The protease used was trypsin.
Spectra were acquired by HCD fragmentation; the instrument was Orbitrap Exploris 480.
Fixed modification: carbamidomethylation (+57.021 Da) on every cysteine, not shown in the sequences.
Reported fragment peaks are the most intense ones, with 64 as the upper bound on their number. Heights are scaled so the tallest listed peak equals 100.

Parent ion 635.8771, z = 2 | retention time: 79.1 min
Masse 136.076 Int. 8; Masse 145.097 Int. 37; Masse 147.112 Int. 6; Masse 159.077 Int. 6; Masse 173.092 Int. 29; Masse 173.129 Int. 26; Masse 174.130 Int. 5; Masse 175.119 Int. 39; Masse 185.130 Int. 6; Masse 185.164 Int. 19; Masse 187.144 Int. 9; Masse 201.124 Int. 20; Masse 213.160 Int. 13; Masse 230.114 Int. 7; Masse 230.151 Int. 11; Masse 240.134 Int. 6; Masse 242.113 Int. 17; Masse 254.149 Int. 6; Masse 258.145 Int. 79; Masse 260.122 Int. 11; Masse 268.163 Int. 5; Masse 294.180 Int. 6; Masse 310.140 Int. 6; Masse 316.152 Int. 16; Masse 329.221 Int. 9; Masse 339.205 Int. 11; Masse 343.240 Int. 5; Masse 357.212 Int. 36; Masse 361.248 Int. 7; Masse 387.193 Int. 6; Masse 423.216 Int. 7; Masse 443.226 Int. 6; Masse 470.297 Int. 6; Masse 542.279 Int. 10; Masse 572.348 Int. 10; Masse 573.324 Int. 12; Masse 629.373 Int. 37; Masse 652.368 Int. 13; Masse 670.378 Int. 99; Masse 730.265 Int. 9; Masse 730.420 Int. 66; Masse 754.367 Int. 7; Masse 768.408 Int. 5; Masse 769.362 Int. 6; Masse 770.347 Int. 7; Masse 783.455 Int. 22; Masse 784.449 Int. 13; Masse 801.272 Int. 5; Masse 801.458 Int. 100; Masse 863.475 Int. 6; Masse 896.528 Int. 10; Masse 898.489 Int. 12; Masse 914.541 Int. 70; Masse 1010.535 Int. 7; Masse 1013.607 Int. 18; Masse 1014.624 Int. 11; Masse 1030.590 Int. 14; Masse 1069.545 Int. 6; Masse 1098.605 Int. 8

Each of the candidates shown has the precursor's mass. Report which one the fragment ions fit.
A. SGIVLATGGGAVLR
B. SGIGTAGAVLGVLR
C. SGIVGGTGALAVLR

The answer is A, SGIVLATGGGAVLR. b and y ions matched to peaks: 10 for A, 3 for B and 5 for C.

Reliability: secure, 99%
Peaks accounted for: 159.08 [internal TG] | 175.12 [y1] | 185.13 [internal LA] | 185.16 [internal IV-28] | 213.16 [internal IV] | 230.11 [internal ATG] | 230.15 [a3] | 240.13 [b3-18] | 258.15 [b3] | 329.22 [a4] | 339.21 [b4-18] | 357.21 [b4] | 470.30 [b5] | 572.35 [y6] | 629.37 [y7] | 730.42 [y8] | 801.46 [y9] | 896.53 [y10-18] | 914.54 [y10] | 1013.61 [y11]
Further peaks fit a co-eluting peptide: TASLDIPPDLTK (2+), giving 147.11 [y1] | 173.09 [b2] | 260.12 [b3] | 573.32 [y5] | 670.38 [y6] | 783.46 [y7] | 898.49 [y8] | 1098.61 [y10]